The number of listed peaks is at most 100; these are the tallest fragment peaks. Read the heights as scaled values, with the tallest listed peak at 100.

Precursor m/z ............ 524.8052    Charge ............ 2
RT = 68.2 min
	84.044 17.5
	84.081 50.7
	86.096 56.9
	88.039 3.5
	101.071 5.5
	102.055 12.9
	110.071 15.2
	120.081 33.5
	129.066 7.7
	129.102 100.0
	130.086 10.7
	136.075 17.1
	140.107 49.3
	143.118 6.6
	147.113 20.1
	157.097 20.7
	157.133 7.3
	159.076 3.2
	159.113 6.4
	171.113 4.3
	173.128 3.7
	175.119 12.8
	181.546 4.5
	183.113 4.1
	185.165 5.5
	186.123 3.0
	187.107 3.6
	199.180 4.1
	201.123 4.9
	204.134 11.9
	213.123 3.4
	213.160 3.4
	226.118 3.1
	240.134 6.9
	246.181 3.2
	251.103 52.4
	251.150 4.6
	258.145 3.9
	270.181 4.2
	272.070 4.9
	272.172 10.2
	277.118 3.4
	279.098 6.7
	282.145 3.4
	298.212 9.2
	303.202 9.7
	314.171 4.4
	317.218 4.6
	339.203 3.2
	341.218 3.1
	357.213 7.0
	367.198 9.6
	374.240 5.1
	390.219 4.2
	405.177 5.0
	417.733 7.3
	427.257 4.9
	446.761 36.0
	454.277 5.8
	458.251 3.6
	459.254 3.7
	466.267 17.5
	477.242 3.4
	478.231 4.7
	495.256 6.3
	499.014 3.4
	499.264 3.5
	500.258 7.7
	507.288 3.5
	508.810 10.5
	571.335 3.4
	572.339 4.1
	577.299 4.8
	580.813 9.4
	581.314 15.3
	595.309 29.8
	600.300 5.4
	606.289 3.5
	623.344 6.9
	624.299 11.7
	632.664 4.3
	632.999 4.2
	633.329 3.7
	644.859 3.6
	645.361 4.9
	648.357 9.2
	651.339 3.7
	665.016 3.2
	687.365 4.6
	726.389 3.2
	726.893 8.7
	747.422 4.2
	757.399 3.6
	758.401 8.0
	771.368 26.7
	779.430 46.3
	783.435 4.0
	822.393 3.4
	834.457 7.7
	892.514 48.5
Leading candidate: GVLK(+56.03)EYGVK
Posterior probability: 0.90
Mods: propionylation on K4; Formula: C49H81N11O14; Calculated monoisotopic mass: 1047.5964 Da; Error: -0.6 ppm; Matched intensity: 47%; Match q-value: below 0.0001; Organism: Homo sapiens; Order taken from the database: G1-V2
Assignments:
* 147.113 = y1
* 246.181 = y2
* 303.202 = y3
* 466.267 = y4
* 595.309 = y5
* 779.430 = y6
* 390.219 = y6^2
* 892.514 = y7
* 446.761 = y7^2
* 157.097 = b2
* 270.181 = b3
* 130.086 = y1-NH3
* 577.299 = y5-H2O
* 129.102 = a2
* 427.257 = int LK(+56.03)E
* 84.044 = Imm-E-H2O
* 84.081 = Imm-K-NH3
* 86.096 = Imm-L/I
* 102.055 = Imm-E
* 136.075 = Imm-Y

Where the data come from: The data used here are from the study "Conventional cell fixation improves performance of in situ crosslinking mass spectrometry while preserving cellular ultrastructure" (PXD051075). The study covers Escherichia coli and Homo sapiens. The sample: strain: A549; material: cells; treatment: no fixation; dose: 1 mM labeling reagent; time: 30 min labeling; medium: Ham's F-12K with 10% FBS. Protease used: trypsin. Acquisition details: instrument Orbitrap Eclipse, fragmentation HCD.